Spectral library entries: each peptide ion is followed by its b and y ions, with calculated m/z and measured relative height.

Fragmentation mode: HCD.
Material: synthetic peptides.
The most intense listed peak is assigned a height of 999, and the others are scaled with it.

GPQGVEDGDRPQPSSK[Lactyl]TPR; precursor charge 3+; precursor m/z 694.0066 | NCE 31
155.081: 351 [b2+],
175.119: 49 [y1+],
272.172: 60 [y2+],
283.140: 108 [b3+],
340.162: 109 [b4+],
373.219: 17 [y3+],
422.730: 43 [y7++],
439.230: 93 [b5+],
506.228: 13 [b10++],
554.755: 4 [b11++],
568.273: 27 [b6+],
573.336: 17 [y4+],
613.336: 159 [y10++],
618.784: 11 [b12++],
660.367: 8 [y5+],
667.310: 12 [b13++],
670.849: 5 [y11++],
699.360: 429 [y12++],
747.400: 15 [y6+],
754.342: 6 [b15++],
756.874: 189 [y13++],
821.395: 633 [y14++],
844.452: 98 [y7+],
870.929: 261 [y15++],
899.440: 999 [y16++],
904.924: 3 [b17++],
963.469: 241 [y17++],
972.511: 3 [y8+],
1011.449: 3 [b10+],
1069.564: 47 [y9+],
1236.560: 6 [b12+],
1397.713: 1 [y12+],
1641.783: 1 [y14+],
1707.793: 2 [b16+]

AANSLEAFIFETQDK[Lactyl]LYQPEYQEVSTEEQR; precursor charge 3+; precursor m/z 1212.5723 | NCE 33
175.119: 322 [y1+],
303.178: 147 [y2+],
432.220: 116 [y3+],
561.263: 114 [y4+],
657.320: 126 [b7+],
662.310: 127 [y5+],
747.839: 124 [y12++],
749.342: 508 [y6+],
804.389: 122 [b8+],
848.411: 263 [y7+],
977.453: 266 [y8+],
1105.512: 230 [y9+],
1494.671: 999 [y12+]

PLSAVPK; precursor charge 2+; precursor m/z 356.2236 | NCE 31
147.113: 180 [y1+],
211.144: 164 [b2+],
244.166: 999 [y2+],
298.176: 111 [b3+],
307.697: 5 [y6++],
343.234: 108 [y3+],
369.213: 136 [b4+],
414.271: 29 [y4+],
468.282: 67 [b5+],
501.303: 360 [y5+],
565.334: 15 [b6+],
614.387: 246 [y6+]

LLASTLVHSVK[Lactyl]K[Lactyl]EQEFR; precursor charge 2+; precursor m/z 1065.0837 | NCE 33
175.119: 126 [y1+],
227.175: 286 [b2+],
298.213: 116 [b3+],
322.187: 206 [y2+],
385.245: 25 [b4+],
451.230: 25 [y3+],
486.292: 133 [b5+],
579.289: 161 [y4+],
599.376: 47 [b6+],
698.445: 31 [b7+],
708.331: 90 [y5+],
716.365: 175 [y10++],
765.899: 36 [y11++],
835.504: 81 [b8+],
908.447: 171 [y6+],
916.481: 46 [y14++],
922.536: 37 [b9+],
952.000: 53 [y15++],
1021.604: 27 [b10+],
1108.563: 296 [y7+],
1207.632: 267 [y8+],
1221.720: 31 [b11+],
1294.664: 741 [y9+],
1421.836: 32 [b12+],
1431.723: 999 [y10+],
1530.791: 370 [y11+],
1643.875: 100 [y12+],
1744.923: 31 [y13+],
1831.955: 30 [y14+],
1902.992: 23 [y15+]

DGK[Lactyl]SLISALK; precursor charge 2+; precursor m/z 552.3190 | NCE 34
147.113: 153 [y1+],
173.056: 637 [b2+],
260.197: 206 [y2+],
460.204: 50 [b4+],
531.350: 686 [y5+],
573.288: 31 [b5+],
644.434: 999 [y6+],
931.582: 371 [y8+]

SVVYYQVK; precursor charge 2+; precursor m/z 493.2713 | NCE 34
147.113: 204 [y1+],
187.108: 999 [b2+],
246.181: 247 [y2+],
286.176: 108 [b3+],
374.240: 196 [y3+],
537.303: 792 [y4+],
700.366: 888 [y5+],
799.435: 968 [y6+]

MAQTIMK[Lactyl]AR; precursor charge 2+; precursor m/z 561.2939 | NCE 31
175.119: 492 [y1+],
203.085: 313 [b2+],
246.156: 270 [y2+],
289.160: 74 [y4++],
331.143: 231 [b3+],
345.702: 34 [y5++],
432.191: 117 [b4+],
438.720: 6 [b7++],
446.272: 321 [y3+],
460.255: 50 [y7++],
545.275: 32 [b5+],
577.313: 999 [y4+],
690.397: 581 [y5+],
791.444: 942 [y6+],
919.503: 378 [y7+],
990.540: 118 [y8+]

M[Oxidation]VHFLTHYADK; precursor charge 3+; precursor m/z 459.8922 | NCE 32
147.113: 999 [y1+],
247.111: 153 [b2+],
248.624: 38 [y4++],
262.140: 505 [y2+],
266.123: 29 [b4++],
317.153: 280 [y5++],
333.177: 260 [y3+],
367.677: 166 [y6++],
373.189: 98 [b6++],
384.170: 175 [b3+],
424.219: 207 [y7++],
441.718: 238 [b7++],
496.240: 487 [y4+],
497.753: 119 [y8++],
523.250: 83 [b8++],
558.768: 47 [b9++],
566.283: 528 [y9++],
616.282: 364 [b10++],
633.299: 127 [y5+],
644.323: 94 [b5+],
734.347: 256 [y6+],
745.370: 129 [b6+],
847.431: 156 [y7+],
882.429: 38 [b7+],
994.499: 140 [y8+]